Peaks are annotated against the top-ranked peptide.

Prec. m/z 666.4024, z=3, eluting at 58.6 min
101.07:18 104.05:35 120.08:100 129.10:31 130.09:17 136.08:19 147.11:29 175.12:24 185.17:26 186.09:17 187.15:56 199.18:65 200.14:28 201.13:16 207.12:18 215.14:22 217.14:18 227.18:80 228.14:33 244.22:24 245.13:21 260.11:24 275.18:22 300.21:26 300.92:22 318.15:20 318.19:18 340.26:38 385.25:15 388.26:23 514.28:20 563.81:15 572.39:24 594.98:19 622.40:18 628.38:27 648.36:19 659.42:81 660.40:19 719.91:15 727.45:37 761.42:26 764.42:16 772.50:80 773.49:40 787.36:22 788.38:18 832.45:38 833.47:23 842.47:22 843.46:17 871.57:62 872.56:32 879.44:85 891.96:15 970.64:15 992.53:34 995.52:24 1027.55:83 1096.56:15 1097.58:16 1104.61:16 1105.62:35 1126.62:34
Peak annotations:
- y1 +K, 147.11
- y2 +Q, 275.18
- y3 +I, 388.26
- y5 +AI, 572.39
- y6 +S, 659.42
- y7 +I, 772.50
- y8 +V, 871.57
- y9 +V, 970.64
- b6, 628.38
- b7 +V, 727.45
- b8 +D, 842.47
- b10 +GQ, 1027.55
- b10^2+, 514.28
- b11 +V, 1126.62
- b11^2+, 563.81
- y1-H2O, 129.10
- y1-NH3, 130.09
- precursor-H2O^3+, 660.40
- internal ISAI, 385.25
- imm. Q, 101.07
Candidate: KLSADLVDGQVVISAIIQK
Confidence in the match: 0.99
PTMs: none
Monoisotopic mass: 1996.1568 Da
Precursor error: +14.3 ppm
Backbone bonds with an ion: 11 of 18
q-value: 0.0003

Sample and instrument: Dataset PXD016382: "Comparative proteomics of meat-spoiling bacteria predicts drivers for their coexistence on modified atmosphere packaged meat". Recorded for this sample: material: bacterial cells; medium: meat simulation medium; time: exponential growth phase. Enzyme used for proteolysis: trypsin. Precursors were fragmented using HCD; instrument: Q Exactive HF-X.